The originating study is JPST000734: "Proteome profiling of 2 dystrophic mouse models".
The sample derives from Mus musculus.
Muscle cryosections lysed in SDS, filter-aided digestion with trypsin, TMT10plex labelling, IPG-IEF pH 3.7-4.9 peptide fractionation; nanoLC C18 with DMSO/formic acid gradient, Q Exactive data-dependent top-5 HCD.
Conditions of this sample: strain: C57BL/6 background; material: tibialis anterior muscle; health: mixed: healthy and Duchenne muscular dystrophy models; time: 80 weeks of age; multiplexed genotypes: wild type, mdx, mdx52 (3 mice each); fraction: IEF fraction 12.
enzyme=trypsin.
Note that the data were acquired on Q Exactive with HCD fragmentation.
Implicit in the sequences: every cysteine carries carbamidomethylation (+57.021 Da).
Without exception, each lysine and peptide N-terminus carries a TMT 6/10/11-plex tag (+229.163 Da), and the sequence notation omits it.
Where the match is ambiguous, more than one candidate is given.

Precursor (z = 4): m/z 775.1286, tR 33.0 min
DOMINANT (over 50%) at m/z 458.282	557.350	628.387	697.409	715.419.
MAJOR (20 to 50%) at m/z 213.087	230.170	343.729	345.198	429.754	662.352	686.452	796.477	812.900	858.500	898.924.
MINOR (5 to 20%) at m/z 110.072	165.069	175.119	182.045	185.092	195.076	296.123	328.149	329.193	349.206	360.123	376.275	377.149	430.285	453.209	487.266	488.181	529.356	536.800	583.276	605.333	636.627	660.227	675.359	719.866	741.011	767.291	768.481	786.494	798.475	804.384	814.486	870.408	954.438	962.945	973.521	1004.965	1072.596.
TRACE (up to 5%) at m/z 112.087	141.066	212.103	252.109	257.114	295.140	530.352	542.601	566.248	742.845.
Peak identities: y1 +R = 175.12, y3 +GP = 329.19, y4 +K = 686.45, y4^2 = 343.73, y6 +GD = 858.50, y6^2 = 429.75, y7 +D = 973.52, y7^2 = 487.27, y8 +V = 1072.60, y8^2 = 536.80, y9^2 +H = 605.33, y10^2 +N = 662.35, y11^2 +D = 719.87, y13^2 +GE = 812.90, y14^2 +D = 870.41, y15^2 +G = 898.92, y16^2 +Q = 962.95, b1 +D = 345.20, b2 +L = 458.28, b3 +V = 557.35, b4 +A = 628.39, b5 +S = 715.42, b6 +V = 814.49, y13-17^2 = 804.38, y16-17^2 = 954.44, b5-18 = 697.41, b6-18 = 796.48, a2 = 430.29, a3 = 529.36, a6 = 786.49, int PD-28 = 185.09, int PD = 213.09, int NH = 252.11, int PDM[Oxidation] = 360.12, int PDM[Oxidation]Q = 488.18, int PDM[Oxidation]QGD = 660.23, imm. H = 110.07, imm. R-17 = 112.09, cleaved tag = 230.17
Potential peptides:
  DLVASVPDM[Oxidation]QGDGEDNHVDGDKGPR, secure, 99%
Chemical formula: C122[13C]8H207N35[15N]2O48S
Theoretical neutral mass: 3096.4824 Da
Backbone bonds with an ion: 19 of 24
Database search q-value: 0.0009
From protein: Dr1-associated corepressor (Drap1, Q9D6N5)
Observed mass: 3096.485 Da